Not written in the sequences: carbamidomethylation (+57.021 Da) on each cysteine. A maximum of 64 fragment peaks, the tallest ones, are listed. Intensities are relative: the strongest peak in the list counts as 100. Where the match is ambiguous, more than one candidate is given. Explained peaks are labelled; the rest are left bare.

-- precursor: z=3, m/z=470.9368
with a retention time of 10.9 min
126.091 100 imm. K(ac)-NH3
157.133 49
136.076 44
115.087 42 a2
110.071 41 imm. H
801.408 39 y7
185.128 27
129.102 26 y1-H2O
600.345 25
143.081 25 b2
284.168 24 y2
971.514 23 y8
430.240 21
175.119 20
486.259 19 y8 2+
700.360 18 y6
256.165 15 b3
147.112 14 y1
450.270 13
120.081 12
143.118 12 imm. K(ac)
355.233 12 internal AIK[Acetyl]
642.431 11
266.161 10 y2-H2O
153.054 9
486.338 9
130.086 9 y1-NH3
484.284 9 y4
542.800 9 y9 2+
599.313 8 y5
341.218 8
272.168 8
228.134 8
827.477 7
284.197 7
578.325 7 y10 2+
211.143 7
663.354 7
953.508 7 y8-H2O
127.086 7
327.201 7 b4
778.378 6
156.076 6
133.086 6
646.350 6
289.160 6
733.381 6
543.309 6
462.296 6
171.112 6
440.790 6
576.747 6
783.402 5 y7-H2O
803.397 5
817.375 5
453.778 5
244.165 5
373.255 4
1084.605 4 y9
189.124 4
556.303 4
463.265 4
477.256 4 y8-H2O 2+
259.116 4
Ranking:
#1 AAIAIK[Acetyl]TTDTVHK | 99%
Chemical formula: C62H107N17O20
Theoretical neutral mass: 1409.7878 Da
Intensity explained: 55%
Bond coverage: 10 of 12
Protein match: Arginine biosynthesis bifunctional protein ArgJ (argJ, Q8CK24)
Taxon: Streptomyces coelicolor
Observed mass: 1409.789 Da
Residues whose order the peaks leave open: T10-V11

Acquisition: Organism: Streptomyces coelicolor. Conditions of this sample: strain: M145; material: mycelium cells; medium: TSB with 50 mM glucose; time: log phase, 2 days. Proteolytic enzyme: trypsin. Instrument and fragmentation method: Q Exactive HF-X, HCD.